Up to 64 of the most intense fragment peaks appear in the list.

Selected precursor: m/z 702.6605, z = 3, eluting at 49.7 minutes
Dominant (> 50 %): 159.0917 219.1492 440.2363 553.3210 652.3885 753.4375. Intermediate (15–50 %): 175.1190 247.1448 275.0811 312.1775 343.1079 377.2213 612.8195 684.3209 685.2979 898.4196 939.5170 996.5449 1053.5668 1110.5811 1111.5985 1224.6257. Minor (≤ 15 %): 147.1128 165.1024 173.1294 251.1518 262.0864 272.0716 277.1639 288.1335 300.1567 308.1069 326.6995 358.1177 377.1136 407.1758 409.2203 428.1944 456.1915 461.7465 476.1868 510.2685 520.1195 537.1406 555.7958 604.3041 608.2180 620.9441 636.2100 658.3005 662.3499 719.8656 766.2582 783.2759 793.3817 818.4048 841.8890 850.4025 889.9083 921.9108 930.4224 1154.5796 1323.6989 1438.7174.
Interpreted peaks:
175.1190 y1
312.1775 y2
440.2363 y3
553.3210 y4
277.1639 y4^2
652.3885 y5
326.6995 y5^2
753.4375 y6
377.2213 y6^2
939.5170 y7
996.5449 y8
1053.5668 y9
1110.5811 y10
555.7958 y10^2
1224.6257 y11
612.8195 y11^2
1323.6989 y12
662.3499 y12^2
1438.7174 y13
719.8656 y13^2
793.3817 y14^2
850.4025 y15^2
930.4224 y16^2
247.1448 b2
407.1758 b3
783.2759 b6
461.7465 y7-17^2
604.3041 y11-17^2
818.4048 y15-64^2
841.8890 y15-17^2
898.4196 y16-64^2
921.9108 y16-17^2
766.2582 b6-17
219.1492 a2
262.0864 internal NM[+15.9949]
275.0811 internal C[+57.0215]N
288.1335 internal WT
308.1069 internal FC[+57.0215]
377.1136 internal NM[+15.9949]D
537.1406 internal C[+57.0215]NM[+15.9949]D
159.0917 immonium W
Best candidate: VFC[+57.0215]NM[+15.9949]DVNGGGWTVIQHR
Reliability: 0.99
Also possible: none found
Calculated mass: 2104.9571 Da
Explained intensity: 82%
Cleavages seen: 16 of 17
Neutral mass: 2104.960 Da
Order not shown by the fragments: V1-F2

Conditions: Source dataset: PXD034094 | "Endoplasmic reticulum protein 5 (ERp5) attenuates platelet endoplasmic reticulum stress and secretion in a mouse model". This sample is of Mus musculus origin. Sample details: genotype: wild type; material: platelet releasate; treatment: thrombin 0.5 U/ml; time: 5 min; sex: male. For digestion, trypsin was used. Instrument: Q Exactive HF; fragmentation: HCD.